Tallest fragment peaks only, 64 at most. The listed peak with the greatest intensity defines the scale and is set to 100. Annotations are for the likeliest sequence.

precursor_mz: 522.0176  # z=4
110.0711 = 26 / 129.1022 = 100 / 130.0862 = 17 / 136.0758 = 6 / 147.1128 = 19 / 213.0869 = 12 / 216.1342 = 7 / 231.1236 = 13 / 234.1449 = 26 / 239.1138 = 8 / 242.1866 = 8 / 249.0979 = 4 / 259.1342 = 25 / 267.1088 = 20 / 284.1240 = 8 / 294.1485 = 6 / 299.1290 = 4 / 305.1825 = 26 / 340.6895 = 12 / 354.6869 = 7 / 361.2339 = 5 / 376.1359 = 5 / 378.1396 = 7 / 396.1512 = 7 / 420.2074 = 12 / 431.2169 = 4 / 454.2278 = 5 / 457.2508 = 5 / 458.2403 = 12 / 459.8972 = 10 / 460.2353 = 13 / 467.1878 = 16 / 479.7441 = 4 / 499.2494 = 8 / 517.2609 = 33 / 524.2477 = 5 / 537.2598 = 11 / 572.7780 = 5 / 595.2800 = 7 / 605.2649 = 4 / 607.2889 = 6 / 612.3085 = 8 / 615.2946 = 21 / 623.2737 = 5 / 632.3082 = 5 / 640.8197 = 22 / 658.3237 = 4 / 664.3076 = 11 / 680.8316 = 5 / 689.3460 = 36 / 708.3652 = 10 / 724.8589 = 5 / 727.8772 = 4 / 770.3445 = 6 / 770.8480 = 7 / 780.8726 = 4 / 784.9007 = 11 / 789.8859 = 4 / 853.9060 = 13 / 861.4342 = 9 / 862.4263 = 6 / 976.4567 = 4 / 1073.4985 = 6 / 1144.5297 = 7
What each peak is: immonium H at 110.0711, y_1-H2O at 129.1022, y_1-NH3 at 130.0862, y_1 at 147.1128, internal-PN(+0.98) at 213.0869, y_2-H2O at 216.1342, y_2 at 234.1449, internal-HE-CO at 239.1138, b_2 at 242.1866, internal-HE-H2O at 249.0979, y_5²⁺ at 259.1342, internal-HE at 267.1088, internal-PN(+0.98)A at 284.1240, y_3 at 305.1825, b_6²⁺ at 354.6869, b_3-H2O at 361.2339, internal-HEE-H2O at 378.1396, internal-HEE at 396.1512, y_4 at 420.2074, y_13³⁺ at 459.8972, y_13³⁺ isotope at 460.2353, internal-HEEA at 467.1878, y_5-H2O at 499.2494, y_5 at 517.2609, internal-KHEE at 524.2477, y_11²⁺ at 612.3085, y_17³⁺ at 615.2946, y_12-NH3²⁺ at 632.3082, y_12²⁺ at 640.8197, y_13-NH3²⁺ at 680.8316, y_13²⁺ at 689.3460, b_6 at 708.3652, y_14²⁺ at 724.8589, b_13²⁺ at 727.8772, y_15-NH3²⁺ at 780.8726, b_14²⁺ at 784.9007, y_16²⁺ at 853.9060
Matches:
1) IKHEEAPGHRPTTNPN(+0.98)ASK: 99%
Monoisotopic mass: 2084.0399 Da
Mass error: +0.7 ppm
Neutral mass: 2084.041 Da
Order not fixed by the main ion series: I1-K2, H9-T13

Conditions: Sample species: Homo sapiens. The fragments were produced by HCD.